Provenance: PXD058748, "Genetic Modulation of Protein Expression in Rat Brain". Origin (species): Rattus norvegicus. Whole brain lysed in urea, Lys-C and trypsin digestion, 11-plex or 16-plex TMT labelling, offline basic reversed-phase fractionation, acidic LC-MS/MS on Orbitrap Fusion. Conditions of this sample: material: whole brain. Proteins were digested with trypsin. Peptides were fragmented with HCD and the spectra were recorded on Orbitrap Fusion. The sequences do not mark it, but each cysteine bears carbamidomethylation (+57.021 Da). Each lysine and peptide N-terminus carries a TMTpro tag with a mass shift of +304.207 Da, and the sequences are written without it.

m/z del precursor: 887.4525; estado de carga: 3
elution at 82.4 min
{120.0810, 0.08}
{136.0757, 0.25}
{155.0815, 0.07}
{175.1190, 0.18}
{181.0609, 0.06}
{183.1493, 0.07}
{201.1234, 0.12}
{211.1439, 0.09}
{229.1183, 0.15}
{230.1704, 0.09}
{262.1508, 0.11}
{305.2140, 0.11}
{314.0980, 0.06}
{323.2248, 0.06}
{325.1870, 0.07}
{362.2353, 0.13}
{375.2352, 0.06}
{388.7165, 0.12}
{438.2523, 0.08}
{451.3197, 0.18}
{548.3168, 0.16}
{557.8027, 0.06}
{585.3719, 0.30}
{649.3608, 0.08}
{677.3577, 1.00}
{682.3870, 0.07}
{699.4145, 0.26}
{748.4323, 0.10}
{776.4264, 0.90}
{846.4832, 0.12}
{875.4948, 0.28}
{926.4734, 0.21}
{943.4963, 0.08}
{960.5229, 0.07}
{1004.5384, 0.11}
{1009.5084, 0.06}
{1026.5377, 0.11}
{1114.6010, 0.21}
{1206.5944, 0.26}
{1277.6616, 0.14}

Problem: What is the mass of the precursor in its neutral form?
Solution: First m/z − 1.00728, then × 3: 2659.336 Da.

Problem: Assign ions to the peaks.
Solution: imm(F) at 120.0810; imm(Y) at 136.0757; y(1) at 175.1190; int PL-CO at 183.1493; int IS at 201.1234; int PL at 211.1439; int EV at 229.1183; y(2) at 262.1508; cleaved tag at 305.2140; int NPL at 325.1870; b(1) at 362.2353; y(3) at 375.2352; b(2) at 548.3168; y(5) at 585.3719; a(3) at 649.3608; b(3) at 677.3577; y(6)-NH3 at 682.3870; y(6) at 699.4145; a(4) at 748.4323; b(4) at 776.4264; y(7) at 846.4832; b(5) at 875.4948; y(8)-NH3 at 943.4963; y(8) at 960.5229; b(6) at 1004.5384; y(10)-CH4SO at 1114.6010; b(8) at 1206.5944; y(11)-CH4SO at 1277.6616

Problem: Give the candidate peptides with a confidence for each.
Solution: GWEVVESDLYAM(ox)NFNPLISR
P(correct): 99%

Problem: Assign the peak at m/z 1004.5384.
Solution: Ion b(6) is the peak at m/z 1004.5384: the first 6 residues (GWEVVE), charge 1+.